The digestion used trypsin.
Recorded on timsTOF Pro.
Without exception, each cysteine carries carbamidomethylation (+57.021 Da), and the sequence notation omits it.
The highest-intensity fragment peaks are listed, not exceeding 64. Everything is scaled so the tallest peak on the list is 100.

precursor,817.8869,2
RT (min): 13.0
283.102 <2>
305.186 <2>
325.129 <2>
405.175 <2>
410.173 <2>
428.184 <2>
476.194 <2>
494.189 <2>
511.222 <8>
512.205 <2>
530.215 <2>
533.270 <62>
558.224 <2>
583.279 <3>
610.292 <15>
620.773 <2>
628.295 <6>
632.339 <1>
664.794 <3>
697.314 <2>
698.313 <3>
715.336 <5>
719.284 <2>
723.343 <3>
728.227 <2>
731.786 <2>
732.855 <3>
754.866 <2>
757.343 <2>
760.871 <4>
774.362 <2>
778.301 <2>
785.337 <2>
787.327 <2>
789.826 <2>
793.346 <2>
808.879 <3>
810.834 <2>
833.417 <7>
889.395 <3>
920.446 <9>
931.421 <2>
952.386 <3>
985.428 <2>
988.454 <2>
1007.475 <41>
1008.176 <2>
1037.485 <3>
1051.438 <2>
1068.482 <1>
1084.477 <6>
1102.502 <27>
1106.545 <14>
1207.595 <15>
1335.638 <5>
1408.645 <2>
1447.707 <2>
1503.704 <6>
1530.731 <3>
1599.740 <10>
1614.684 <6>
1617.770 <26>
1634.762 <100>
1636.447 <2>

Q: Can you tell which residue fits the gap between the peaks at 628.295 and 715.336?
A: The gap amounts to 87.041; the matching residue is serine (S) at residue mass 87.032.

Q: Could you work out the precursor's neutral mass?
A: The m/z less the proton mass (1.00728), all multiplied by 2, is 1633.759 Da.

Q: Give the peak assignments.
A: y3 (305.186); y5 (533.270); y6 (632.339); y8 (833.417); y9 (920.446); y10 (1007.475); y11 (1106.545); y12 (1207.595); y13 (1335.638); y15^2 (760.871); b4 (428.184); b6 (628.295); b7 (715.336); b9 (889.395); b11 (1102.502); y14-H2O^2 (723.343); y15-NH3 (1503.704); b3-NH3 (283.102); b4-H2O (410.173); b5-H2O (511.222); b5-NH3 (512.205); b6-H2O (610.292); b7-H2O (697.314); b7-NH3 (698.313); b8-NH3 (785.337); b10-H2O (985.428); b11-H2O (1084.477); parent-H2O^2 (808.879); parent (1634.762)

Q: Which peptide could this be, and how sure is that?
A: NGQQTVSSSNVPMTGK, probability 0.99

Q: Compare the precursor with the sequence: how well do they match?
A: Error -8.4 ppm vs. calculated m/z 817.8938.